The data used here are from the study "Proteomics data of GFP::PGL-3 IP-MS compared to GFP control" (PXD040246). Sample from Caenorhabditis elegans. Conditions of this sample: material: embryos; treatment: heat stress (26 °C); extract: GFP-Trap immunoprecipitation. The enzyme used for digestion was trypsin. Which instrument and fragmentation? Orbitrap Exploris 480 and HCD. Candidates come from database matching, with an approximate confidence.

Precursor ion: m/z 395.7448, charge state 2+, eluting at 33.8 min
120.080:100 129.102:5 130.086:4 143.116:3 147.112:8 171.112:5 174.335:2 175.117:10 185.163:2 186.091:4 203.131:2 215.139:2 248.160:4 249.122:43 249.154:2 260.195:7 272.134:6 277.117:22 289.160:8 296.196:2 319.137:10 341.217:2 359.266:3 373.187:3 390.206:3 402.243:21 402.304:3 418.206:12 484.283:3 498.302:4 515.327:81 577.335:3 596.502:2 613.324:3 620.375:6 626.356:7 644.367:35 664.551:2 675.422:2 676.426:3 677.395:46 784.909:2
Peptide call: IGNFVIK, probability 45%; LGNFVLK, probability 45%
The sequence fits with Ile and with Leu.
Ions assigned under the best match: 120.080 is immonium F, 129.102 is y1-H2O, 130.086 is y1-NH3, 143.116 is a2, 147.112 is y1, 171.112 is b2, 260.195 is y2, 319.137 is GNF internal, 359.266 is y3, 418.206 is GNFV internal, 620.375 is y5, 644.367 is b6, 677.395 is y6